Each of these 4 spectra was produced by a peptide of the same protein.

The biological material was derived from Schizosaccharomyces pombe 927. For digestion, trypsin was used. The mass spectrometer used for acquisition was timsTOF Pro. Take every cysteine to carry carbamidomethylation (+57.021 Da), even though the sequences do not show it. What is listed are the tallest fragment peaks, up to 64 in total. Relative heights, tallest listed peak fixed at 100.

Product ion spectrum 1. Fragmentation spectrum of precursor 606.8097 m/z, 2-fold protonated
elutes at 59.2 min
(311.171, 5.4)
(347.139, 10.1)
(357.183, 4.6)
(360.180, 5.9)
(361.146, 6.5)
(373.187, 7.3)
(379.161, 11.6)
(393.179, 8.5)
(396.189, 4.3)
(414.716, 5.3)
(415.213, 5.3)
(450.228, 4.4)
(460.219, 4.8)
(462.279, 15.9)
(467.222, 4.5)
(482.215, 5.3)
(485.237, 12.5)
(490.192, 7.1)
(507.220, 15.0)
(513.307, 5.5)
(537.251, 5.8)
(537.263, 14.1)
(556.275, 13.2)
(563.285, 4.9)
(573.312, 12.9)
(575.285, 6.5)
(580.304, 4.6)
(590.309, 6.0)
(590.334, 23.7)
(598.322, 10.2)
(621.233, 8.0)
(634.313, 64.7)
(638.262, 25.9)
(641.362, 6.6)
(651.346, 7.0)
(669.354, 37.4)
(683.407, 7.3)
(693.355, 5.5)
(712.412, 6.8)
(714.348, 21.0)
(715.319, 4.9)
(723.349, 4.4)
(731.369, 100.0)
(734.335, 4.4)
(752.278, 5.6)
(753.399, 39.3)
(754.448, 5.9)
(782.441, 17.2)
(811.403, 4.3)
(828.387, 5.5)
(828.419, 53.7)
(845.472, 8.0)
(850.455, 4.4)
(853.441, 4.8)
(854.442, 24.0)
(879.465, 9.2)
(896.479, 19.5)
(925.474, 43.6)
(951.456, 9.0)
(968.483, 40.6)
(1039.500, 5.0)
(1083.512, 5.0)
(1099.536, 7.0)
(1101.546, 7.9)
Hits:
  LMNTYQMIAK, confident, 99%
Fragment annotation: 968.483 [y8], 753.399 [y6], 854.442 [y7], 590.334 [y5], 462.279 [y4], 507.220 [NTYQ internal], 573.312 [y5-NH3], 379.161 [NTY internal], 347.139 [MNT internal], 951.456 [y8-NH3], 393.179 [TYQ internal], 1099.536 [y9], 460.219 [b4]
Probable co-eluting peptide: APTASQLLNPPPPSSSTR, charge 3, m/z 607.65; its peaks: 537.263 [y5], 556.275 [b6], 634.313 [y6], 669.354 [b7], 731.369 [y7], 782.441 [b8], 828.419 [y8], 925.474 [y9]

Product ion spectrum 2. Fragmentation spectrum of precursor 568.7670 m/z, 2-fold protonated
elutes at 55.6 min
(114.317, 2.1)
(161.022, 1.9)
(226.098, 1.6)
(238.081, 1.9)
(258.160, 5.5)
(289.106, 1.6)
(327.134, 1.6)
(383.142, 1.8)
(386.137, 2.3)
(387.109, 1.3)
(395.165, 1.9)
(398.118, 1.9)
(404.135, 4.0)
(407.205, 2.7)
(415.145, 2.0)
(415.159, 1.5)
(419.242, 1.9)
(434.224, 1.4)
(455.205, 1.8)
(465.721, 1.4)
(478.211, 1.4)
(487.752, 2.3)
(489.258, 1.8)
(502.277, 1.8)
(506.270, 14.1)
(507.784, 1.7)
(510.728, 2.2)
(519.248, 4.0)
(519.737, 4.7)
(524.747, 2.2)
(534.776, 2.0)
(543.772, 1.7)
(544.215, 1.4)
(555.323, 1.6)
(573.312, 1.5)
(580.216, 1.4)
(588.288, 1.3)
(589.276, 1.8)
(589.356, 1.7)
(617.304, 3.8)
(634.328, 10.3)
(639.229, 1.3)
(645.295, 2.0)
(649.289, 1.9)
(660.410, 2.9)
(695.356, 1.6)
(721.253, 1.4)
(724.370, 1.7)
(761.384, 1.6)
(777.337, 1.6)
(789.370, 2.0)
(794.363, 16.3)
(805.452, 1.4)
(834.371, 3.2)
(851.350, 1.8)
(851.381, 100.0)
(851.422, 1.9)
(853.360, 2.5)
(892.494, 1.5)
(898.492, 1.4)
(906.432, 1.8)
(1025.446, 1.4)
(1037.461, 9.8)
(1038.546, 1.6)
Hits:
  VWGCQSFPR, confident, 99%
Fragment annotation: 851.381 [y7], 794.363 [y6], 506.270 [y4], 634.328 [y5], 1037.461 [y8], 258.160 [a2], 404.135 [WGC internal], 617.304 [y5-NH3], 510.728 [y8-NH3++], 419.242 [y3], 777.337 [y6-NH3]

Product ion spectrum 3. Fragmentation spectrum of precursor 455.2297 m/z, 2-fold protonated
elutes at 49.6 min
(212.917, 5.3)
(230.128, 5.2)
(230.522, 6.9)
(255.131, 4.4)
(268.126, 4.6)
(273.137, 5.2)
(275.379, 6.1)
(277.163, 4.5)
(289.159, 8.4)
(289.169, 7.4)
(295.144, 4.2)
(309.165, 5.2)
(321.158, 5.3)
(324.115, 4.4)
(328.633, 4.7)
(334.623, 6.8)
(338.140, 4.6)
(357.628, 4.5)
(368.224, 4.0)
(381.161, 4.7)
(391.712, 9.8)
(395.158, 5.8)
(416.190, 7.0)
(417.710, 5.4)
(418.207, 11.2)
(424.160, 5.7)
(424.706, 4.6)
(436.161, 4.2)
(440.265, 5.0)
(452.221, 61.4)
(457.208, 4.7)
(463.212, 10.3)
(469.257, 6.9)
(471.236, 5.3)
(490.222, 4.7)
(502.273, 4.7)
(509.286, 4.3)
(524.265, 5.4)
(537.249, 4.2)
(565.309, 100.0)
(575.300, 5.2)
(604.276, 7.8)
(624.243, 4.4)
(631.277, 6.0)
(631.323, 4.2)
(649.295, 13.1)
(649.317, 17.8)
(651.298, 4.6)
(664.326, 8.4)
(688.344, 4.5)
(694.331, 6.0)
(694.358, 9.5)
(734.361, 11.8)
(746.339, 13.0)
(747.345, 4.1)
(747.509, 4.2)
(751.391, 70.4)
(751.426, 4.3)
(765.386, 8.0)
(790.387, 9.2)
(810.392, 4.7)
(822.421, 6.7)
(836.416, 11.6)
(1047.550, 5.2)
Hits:
  SAWLYNR, confident, 99%
Fragment annotation: 565.309 [y4], 751.391 [y5], 452.221 [y3], 734.361 [y5-NH3], 289.159 [y2], 822.421 [y6]

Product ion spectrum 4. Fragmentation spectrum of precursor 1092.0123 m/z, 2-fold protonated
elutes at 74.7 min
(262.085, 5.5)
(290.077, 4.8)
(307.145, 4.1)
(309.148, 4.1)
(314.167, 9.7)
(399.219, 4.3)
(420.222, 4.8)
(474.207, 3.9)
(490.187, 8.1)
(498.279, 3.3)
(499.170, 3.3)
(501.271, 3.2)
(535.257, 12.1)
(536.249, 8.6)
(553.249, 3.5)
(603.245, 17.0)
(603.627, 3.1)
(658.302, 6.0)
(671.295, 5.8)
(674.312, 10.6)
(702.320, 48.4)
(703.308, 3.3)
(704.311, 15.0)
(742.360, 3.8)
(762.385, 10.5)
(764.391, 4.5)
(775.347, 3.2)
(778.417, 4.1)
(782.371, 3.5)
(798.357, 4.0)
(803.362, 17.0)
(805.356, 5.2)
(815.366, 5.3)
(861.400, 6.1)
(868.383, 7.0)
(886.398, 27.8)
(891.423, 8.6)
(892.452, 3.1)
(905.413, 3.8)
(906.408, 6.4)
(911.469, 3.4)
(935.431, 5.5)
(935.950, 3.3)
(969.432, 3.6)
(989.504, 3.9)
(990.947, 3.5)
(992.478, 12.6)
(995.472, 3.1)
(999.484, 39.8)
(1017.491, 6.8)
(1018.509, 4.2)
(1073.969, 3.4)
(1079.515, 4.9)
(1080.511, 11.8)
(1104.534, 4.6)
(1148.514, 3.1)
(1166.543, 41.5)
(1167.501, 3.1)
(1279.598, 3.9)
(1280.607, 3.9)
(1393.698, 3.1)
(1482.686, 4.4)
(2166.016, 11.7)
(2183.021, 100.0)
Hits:
  ALECEVTTISSTENLDLCK, confident, 99%
Fragment annotation: 2183.021 [precursor], 702.320 [b6], 1166.543 [y10], 999.484 [b9-H2O], 886.398 [b8-H2O], 603.245 [b5], 803.362 [b7], 992.478 [y8], 535.257 [y4], 762.385 [y6], 314.167 [b3], 891.423 [y7], 1017.491 [b9], 935.431 [y16++], 1079.515 [y9], 420.222 [y3], 1104.534 [b10], 307.145 [y2], 1279.598 [y11], 1280.607 [y11 iso1], 474.207 [b4], 989.504 [a9], 782.371 [y14-NH3++], 990.947 [y17-H2O++], 1148.514 [y10-H2O]

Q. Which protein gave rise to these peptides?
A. Zinc-type alcohol dehydrogenase-like protein C16A3.02c (SPBC16A3.02c, O42909).

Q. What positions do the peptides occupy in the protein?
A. SAWLYNR (13-19), LMNTYQMIAK (62-71), VWGCQSFPR (104-112), ALECEVTTISSTENLDLCK (188-206).

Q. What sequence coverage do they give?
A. 13% coverage, from 45 of 347 residues.